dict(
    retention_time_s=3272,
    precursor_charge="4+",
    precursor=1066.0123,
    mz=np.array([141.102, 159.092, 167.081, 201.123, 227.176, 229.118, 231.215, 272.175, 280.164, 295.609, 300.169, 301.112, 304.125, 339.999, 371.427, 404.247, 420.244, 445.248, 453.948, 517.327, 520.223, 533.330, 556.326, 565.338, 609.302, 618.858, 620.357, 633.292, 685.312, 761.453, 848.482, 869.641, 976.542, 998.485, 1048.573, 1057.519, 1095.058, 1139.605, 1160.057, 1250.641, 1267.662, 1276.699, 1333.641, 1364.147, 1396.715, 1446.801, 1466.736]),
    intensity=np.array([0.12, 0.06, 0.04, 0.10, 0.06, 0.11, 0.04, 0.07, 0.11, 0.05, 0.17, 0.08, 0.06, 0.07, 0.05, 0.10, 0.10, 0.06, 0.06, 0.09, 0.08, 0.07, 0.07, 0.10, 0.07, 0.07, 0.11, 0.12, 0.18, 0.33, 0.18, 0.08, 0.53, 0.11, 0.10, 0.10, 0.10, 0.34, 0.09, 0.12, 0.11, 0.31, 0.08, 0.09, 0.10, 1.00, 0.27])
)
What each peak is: y10 976.542, y11 1139.605, y7 761.453, y8 848.482, b2 300.169, y12-NH3 1250.641, y12 1267.662, y21-H2O²⁺ 1057.519, y4 404.247, y5 517.327, a2 272.175, immonium W 159.092
Peptide candidates:
- LWPSLPAVAEYTGTYMYEGSGFMATAAQQYGASPFLSGLK, 0.90
Modifications: none; Formula: C197H286N44O58S2; Monoisotopic mass: 4260.0224 Da; Share of listed intensity explained: 34%; Cleavages seen: 8 of 39

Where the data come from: Sample: Arabidopsis thaliana. Recorded for this sample: strain: PSB-D; material: cell suspension culture. enzyme=trypsin. Acquired on Q Exactive.